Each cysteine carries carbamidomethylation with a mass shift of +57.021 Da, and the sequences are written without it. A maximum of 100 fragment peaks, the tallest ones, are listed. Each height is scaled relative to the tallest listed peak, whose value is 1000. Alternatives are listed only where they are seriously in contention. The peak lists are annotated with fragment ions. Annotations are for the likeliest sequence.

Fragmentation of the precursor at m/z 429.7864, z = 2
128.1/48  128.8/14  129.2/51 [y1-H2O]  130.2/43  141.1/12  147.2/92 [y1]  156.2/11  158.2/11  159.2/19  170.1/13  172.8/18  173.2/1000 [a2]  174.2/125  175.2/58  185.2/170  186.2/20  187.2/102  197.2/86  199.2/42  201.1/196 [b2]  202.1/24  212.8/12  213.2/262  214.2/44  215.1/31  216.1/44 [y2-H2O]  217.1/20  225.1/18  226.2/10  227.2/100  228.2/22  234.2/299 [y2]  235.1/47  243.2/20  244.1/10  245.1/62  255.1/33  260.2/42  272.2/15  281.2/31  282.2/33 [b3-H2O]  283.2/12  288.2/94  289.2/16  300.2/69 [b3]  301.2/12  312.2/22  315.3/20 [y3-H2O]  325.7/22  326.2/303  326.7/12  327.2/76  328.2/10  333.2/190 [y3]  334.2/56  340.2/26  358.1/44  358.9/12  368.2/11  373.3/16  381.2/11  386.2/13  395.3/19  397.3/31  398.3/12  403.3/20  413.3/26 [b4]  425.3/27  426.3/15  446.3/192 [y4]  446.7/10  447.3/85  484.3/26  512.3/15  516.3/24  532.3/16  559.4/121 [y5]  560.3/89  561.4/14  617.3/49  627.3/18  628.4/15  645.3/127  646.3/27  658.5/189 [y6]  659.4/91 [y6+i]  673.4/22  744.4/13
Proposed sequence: SIVILVSK
P(correct): 99%
Formula: C40H75N9O11 | Precursor mass error: -0.4 ppm | Share of listed intensity explained: 46% | Backbone bonds with an ion: 6 of 7 | Protein's organism: Trichodesmium erythraeum | Measured neutral mass: 857.558 Da | Order not fixed by the main ion series: S1-I2

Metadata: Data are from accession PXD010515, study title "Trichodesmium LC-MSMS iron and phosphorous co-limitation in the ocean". The origin of the sample is Trichodesmium erythraeum IMS101. Conditions of this sample: strain: IMS101. The digestion used trypsin. Source instrument: Orbitrap Fusion. Fragment masses are of low resolution, good to about 0.5 m/z.